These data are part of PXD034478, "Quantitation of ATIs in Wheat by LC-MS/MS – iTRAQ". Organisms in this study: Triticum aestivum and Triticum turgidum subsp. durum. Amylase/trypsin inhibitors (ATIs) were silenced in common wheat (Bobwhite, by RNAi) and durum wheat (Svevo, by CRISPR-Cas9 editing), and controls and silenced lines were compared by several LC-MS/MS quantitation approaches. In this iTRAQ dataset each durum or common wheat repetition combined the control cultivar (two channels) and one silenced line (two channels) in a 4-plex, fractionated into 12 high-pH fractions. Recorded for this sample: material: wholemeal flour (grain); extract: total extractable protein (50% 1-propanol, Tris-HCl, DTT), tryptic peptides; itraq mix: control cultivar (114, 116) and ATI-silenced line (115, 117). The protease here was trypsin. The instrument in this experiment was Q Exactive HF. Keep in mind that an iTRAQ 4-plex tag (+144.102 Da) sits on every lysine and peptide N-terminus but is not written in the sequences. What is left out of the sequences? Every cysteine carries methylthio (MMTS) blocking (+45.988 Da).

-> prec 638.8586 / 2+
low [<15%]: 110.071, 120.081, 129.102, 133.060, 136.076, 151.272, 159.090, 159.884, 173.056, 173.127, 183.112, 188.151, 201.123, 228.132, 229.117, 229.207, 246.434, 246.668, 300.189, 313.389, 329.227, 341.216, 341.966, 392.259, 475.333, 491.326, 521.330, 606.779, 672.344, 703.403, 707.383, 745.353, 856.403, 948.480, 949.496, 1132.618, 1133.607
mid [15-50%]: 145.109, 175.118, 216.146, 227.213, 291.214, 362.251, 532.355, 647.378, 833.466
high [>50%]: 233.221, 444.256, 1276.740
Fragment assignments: [(291.214, "y1 +K"), (362.251, "y2 +A"), (475.333, "y3 +L"), (532.355, "y4 +G"), (647.378, "y5 +D"), (833.466, "y6 +W"), (948.480, "y7 +D"), (216.146, "b1 +A"), (329.227, "b2 +I"), (444.256, "b3 +D"), (745.353, "b5 +WD"), (188.151, "a1"), (159.090, "imm W"), (145.109, "tag ion")]
Shortlist:
1. AIDWDGLAK, 99%
Calculated monoisotopic mass: 1275.7067 Da | Error: -3.2 ppm | Cleavages seen: 8 of 8 | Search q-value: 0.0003